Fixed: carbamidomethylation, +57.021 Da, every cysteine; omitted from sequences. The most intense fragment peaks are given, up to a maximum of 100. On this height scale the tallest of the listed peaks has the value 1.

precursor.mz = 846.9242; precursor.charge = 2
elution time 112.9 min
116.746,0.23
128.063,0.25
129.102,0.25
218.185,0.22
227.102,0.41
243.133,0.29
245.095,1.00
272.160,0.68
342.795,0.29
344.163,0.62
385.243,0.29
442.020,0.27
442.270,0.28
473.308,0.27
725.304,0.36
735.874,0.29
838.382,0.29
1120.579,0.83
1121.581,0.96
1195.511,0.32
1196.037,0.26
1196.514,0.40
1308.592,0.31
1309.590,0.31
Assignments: 725.30 (y6) | 838.38 (y7 +L) | 1195.51 (y10 +NNE) | 1308.59 (y11 +L) | 272.16 (b3 +TGI) | 385.24 (b4 +I) | 1196.51 (y10+i) | 1309.59 (y11+i)
Assignment: TGIILNNELADFCGR
Match probability: 0.90
Formula: C72H117N21O24S
Theoretical neutral mass: 1691.8301 Da
Precursor error: +2.2 ppm
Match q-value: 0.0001
Species: Sparus aurata
Order taken from the database: T1-I3, N6-E8, A10-R15

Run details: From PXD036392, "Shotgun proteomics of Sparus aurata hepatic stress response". organism=Sparus aurata. Sample conditions: material: liver; trial: net handling; time: 45 days. Proteins were subjected to digestion with trypsin. Run on Q Exactive.